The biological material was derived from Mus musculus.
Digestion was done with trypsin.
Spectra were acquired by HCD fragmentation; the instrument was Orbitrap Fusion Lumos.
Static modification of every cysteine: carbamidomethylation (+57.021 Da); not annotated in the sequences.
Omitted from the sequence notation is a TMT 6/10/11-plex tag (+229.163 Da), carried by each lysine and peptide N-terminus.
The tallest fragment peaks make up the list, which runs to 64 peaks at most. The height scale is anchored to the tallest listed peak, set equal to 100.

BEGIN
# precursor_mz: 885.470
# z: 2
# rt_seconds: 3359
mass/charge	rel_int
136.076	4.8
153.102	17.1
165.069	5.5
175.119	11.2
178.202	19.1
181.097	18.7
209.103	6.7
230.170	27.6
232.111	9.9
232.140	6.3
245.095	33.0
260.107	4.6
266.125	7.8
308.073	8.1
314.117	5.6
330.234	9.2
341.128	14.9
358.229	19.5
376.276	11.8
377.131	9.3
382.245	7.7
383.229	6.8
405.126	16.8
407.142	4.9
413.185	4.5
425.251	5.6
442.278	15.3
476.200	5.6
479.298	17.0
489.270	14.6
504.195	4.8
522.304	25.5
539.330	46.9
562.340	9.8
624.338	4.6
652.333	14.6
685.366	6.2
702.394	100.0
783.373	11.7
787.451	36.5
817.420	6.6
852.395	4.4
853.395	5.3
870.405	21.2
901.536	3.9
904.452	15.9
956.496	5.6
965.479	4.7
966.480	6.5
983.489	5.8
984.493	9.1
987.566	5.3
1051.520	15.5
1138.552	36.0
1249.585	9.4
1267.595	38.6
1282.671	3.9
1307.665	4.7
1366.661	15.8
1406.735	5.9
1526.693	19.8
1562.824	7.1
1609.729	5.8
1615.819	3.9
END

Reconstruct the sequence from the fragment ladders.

Precursor m/z 885.470, charge 2+, neutral mass 1768.925 Da.

We read the y series from the C-terminus, starting from water plus a proton (19.018):
y1 376.276: +357.258 = K(+229.16)
y ion 562.340: +186.064 = possibly W, or A + D, or E + G
y ion 787.451: +225.111 = possibly P + Q
y ion 987.566: +200.115 = possibly L/I + S, or T + V
Final y -> MH+: 782.37 = an unassigned stretch

b series, read from the N-terminus, beginning at a proton (1.007):
b1 358.229: +357.222 = Q with the terminal +229.16
b2 489.270: +131.041 = M
b3 652.333: +163.063 = Y
b4 783.373: +131.040 = M
b5 870.405: +87.032 = S
b6 983.489: +113.084 = L/I

Sequence with mass gaps: QMYMSL[gap 225.111][gap 186.064]K. Each L may be isoleucine.

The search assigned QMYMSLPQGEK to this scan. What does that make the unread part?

225.111: PQ, 225.111 by calculation
186.064: GE, 186.064 by calculation
The peptide's calculated mass is 1768.926 Da.

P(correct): 0.99
What each peak is: [(376.276, "y1"), (562.340, "y3"), (787.451, "y5"), (987.566, "y7"), (358.229, "b1"), (489.270, "b2"), (652.333, "b3"), (783.373, "b4"), (870.405, "b5"), (983.489, "b6"), (852.395, "b5-H2O"), (965.479, "b6-H2O"), (330.234, "a1"), (624.338, "a3"), (136.076, "Y immonium"), (230.170, "tag ion")]